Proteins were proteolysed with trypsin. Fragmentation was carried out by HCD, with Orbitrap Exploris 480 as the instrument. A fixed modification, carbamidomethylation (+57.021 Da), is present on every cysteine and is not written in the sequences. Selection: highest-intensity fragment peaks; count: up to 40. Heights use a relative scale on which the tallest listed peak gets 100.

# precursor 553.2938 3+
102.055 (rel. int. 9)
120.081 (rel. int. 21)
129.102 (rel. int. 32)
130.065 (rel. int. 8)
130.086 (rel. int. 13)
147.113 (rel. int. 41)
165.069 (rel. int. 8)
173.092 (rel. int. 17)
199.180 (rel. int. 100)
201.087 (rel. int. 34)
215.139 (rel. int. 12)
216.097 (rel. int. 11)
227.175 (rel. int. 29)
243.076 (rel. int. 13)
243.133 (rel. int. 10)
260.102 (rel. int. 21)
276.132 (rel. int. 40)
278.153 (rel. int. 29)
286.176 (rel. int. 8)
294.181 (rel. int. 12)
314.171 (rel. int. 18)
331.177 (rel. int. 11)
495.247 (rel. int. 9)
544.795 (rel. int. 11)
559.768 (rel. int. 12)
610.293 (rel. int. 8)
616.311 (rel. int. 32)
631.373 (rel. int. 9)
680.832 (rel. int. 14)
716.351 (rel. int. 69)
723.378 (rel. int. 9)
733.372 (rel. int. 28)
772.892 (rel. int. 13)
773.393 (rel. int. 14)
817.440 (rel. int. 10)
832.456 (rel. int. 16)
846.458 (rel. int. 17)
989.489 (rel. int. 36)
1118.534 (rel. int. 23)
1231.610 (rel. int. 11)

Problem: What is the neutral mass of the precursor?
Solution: That works out to 1656.860 Da: (m/z − 1.00728) × 3.

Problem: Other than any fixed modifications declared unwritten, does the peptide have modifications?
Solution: No, none to report.

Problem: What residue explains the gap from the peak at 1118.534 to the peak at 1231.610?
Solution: Observed 113.076, residue mass 113.084, matched to leucine or isoleucine (L/I).

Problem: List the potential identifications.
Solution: IIAELEGDADKNLEK
Conf.: 99%
Close rivals: none found

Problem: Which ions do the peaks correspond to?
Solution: E immonium = 102.06 | y1-H2O = 129.10 | y1-NH3 = 130.09 | y1 = 147.11 | internal-AE-CO = 173.09 | a2 = 199.18 | internal-AE = 201.09 | internal-EL-CO = 215.14 | b2 = 227.18 | internal-EL = 243.13 | internal-IAE = 314.17 | y9^2 = 495.25 | y10^2 = 559.77 | y11^2 = 616.31 | y5 = 631.37 | y12^2 = 680.83 | y13^2 = 716.35 | y14^2 = 772.89 | y14^2+i = 773.39 | y7 = 817.44 | y9 = 989.49 | y10 = 1118.53 | y11 = 1231.61

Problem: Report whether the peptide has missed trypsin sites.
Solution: Number missed: 1, directly after K11.